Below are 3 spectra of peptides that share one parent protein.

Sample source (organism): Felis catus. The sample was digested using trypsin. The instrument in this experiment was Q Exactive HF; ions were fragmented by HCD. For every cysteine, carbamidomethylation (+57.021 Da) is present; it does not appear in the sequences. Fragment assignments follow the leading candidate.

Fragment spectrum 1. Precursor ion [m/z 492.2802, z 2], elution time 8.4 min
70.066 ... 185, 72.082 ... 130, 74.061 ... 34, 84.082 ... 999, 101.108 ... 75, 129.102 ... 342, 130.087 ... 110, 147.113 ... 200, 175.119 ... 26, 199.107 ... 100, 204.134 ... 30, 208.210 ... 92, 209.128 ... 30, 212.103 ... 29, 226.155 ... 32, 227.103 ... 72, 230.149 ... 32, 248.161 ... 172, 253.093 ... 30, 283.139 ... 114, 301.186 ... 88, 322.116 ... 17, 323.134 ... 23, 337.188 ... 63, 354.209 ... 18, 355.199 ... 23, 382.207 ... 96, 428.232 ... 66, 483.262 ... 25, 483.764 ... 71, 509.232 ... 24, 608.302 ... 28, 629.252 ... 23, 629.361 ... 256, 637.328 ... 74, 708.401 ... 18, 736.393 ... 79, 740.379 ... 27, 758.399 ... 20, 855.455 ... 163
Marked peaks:
imm. P 70.066
imm. V 72.082
imm. T 74.061
imm. K-NH3 84.082
a1 101.108
y1-H2O 129.102
y1-NH3 130.087
y1 147.113
internal PE-CO 199.107
b2-NH3 209.128
internal PN 212.103
b2 226.155
internal PE 227.103
y2-H2O 230.149
y2 248.161
internal PNA 283.139
b3-H2O 337.188
b3 355.199
internal PNAV 382.207
y8^2 428.232
prec-NH3^2 483.764
internal PEPNA 509.232
internal PEPNAV 608.302
y6 629.361
b6 637.328
a7 708.401
b7 736.393
y7 758.399
y8 855.455
What it could be:
- KPEPNAVTK	99%

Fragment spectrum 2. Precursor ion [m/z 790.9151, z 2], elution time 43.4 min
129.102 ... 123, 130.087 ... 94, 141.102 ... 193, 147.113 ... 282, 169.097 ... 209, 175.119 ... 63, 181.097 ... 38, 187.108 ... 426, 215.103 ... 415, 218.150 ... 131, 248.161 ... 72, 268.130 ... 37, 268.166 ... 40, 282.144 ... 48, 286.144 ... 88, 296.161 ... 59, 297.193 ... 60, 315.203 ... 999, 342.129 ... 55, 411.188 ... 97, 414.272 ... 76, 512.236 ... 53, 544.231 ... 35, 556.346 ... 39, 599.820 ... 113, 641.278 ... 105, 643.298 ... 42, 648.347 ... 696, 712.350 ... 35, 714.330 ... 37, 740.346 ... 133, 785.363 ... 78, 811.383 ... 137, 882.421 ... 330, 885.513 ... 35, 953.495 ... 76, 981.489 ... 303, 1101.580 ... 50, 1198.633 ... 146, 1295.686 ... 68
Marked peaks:
y1-H2O 129.102
y1-NH3 130.087
internal AP-CO 141.102
y1 147.113
internal AP 169.097
a2 187.108
b2 215.103
y2 218.150
b3-H2O 268.130
internal VAP 268.166
internal PPS 282.144
y3-H2O 297.193
y3 315.203
internal PPSE 411.188
y4 414.272
internal PPSET 512.236
y6 556.346
y12^2 599.820
internal PPSETE 641.278
internal PSETEV 643.298
y13^2 648.347
y9 885.513
y11 1101.580
y12 1198.633
y13 1295.686
What it could be:
- DVAPPSETEVAAVPAK	99%

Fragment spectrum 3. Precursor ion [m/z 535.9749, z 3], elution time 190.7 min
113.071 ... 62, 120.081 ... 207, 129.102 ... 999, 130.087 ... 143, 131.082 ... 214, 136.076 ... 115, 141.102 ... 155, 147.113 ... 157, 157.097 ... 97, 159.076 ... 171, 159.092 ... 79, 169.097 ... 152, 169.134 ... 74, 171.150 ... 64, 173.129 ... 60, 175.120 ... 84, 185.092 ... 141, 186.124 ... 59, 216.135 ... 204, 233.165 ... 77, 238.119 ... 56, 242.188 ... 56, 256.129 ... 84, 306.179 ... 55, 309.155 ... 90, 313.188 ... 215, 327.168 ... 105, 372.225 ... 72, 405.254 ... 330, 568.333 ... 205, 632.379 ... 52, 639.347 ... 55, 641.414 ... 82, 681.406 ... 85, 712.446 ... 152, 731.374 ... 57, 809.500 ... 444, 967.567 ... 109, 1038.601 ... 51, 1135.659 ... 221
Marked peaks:
y1-H2O 129.102
y1-NH3 130.087
a2 131.082
internal PA-CO 141.102
y1 147.113
internal SP-CO 157.097
b2 159.076
internal PA 169.097
internal SP 185.092
internal SK 216.135
b3-H2O 238.119
b3 256.129
internal PSK 313.188
internal PASA 327.168
y4 372.225
y8^2 405.254
y12^2 568.333
y13^2 632.379
b7 639.347
y6 641.414
y7 712.446
y8 809.500
y10 967.567
y11 1038.601
y12 1135.659
What it could be:
- ASPSKPASAPALRPGAK	99%

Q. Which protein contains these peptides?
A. Microtubule-associated protein (MAP4, A0ABI8AQJ9).